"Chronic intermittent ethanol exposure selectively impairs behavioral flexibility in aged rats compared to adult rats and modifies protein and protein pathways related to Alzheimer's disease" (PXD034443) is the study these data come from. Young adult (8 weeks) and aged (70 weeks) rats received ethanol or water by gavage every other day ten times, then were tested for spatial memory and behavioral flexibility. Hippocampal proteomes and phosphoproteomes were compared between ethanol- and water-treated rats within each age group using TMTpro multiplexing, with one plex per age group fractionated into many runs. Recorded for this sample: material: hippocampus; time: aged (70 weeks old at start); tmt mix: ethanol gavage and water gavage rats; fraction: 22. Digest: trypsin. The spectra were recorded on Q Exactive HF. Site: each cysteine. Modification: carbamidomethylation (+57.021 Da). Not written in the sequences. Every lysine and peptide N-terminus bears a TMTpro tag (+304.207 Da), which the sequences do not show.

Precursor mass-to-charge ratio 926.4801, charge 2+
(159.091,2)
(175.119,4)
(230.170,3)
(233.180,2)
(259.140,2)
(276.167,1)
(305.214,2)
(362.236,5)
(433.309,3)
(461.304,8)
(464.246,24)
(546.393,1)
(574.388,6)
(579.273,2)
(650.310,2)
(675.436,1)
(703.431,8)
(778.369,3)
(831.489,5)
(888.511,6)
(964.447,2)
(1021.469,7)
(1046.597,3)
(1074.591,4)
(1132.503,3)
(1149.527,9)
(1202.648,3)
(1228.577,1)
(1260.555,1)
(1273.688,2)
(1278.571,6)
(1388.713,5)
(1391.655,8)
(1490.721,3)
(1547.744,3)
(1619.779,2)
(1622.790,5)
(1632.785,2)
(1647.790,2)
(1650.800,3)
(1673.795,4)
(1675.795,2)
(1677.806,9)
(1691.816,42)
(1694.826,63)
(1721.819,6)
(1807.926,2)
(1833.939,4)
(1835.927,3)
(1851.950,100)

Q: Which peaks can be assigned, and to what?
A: [(175.119, "y1+"), (276.167, "y2+"), (464.246, "y4+"), (579.273, "y5+"), (650.310, "y6+"), (778.369, "y7+"), (964.447, "y8+"), (1021.469, "y9+"), (1149.527, "y10+"), (1278.571, "y11+"), (1391.655, "y12+"), (1490.721, "y13+"), (362.236, "b1+"), (461.304, "b2+"), (574.388, "b3+"), (703.431, "b4+"), (831.489, "b5+"), (888.511, "b6+"), (1074.591, "b7+"), (1202.648, "b8+"), (1273.688, "b9+"), (1388.713, "b10+"), (259.140, "y2-NH3+"), (1132.503, "y10-NH3+"), (1260.555, "y11-H2O+"), (433.309, "a2+"), (546.393, "a3+"), (675.436, "a4+"), (1046.597, "a7+"), (1851.950, "prec+"), (159.091, "Imm-W"), (305.214, "intact tag")]

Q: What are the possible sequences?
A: GVLEQGWQADSTTR (almost certain, 99%)

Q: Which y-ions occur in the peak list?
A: y1, y2, y4, y5, y6, y7, y8, y9, y10, y11, y12 and y13.